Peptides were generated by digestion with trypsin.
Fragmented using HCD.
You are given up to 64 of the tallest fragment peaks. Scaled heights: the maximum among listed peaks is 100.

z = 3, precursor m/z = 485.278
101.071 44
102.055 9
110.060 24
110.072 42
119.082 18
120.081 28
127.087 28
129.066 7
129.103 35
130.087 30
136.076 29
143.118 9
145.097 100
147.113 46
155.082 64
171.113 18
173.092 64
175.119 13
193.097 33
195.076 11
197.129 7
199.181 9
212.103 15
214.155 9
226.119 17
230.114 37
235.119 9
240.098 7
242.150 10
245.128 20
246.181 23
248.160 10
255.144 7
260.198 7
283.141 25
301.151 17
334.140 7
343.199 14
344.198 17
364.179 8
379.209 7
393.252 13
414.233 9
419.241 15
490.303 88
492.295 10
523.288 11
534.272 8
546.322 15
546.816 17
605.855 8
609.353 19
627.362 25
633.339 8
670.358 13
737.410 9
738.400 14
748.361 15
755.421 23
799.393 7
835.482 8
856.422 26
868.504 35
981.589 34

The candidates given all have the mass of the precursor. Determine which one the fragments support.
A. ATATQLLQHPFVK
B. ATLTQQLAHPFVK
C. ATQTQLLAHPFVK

Option A.

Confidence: 0.99
Assignments:
| m/z | ion |
|---|---|
| 147.113 | y1 |
| 246.181 | y2 |
| 393.252 | y3 |
| 197.129 | y3++ |
| 490.303 | y4 |
| 627.362 | y5 |
| 755.421 | y6 |
| 868.504 | y7 |
| 981.589 | y8 |
| 605.855 | y10++ |
| 173.092 | b2 |
| 129.103 | y1-H2O |
| 130.087 | y1-NH3 |
| 738.400 | y6-NH3 |
| 546.816 | y9-NH3++ |
| 155.082 | b2-H2O |
| 226.119 | b3-H2O |
| 145.097 | a2 |
| 212.103 | internal TQ-H2O |
| 214.155 | internal QL-CO |
| 230.114 | internal TQ |
| 235.119 | internal HP |
| 242.150 | internal QL |
| 245.128 | internal PF |
| 283.141 | internal ATQ-H2O |
| 301.151 | internal ATQ |
| 343.199 | internal TQL |
| 344.198 | internal PFV |
| 379.209 | internal LQH |
| 414.233 | internal ATQL |
| 492.295 | internal LLQH |
| 101.071 | Imm-Q |
| 110.072 | Imm-H |
| 120.081 | Imm-F |
Further peaks fit a co-eluting peptide: GYDVDFPR/2 at m/z 484.73, with y1 175.119, y3 419.241, y4 534.272, y5 633.339, y6 748.361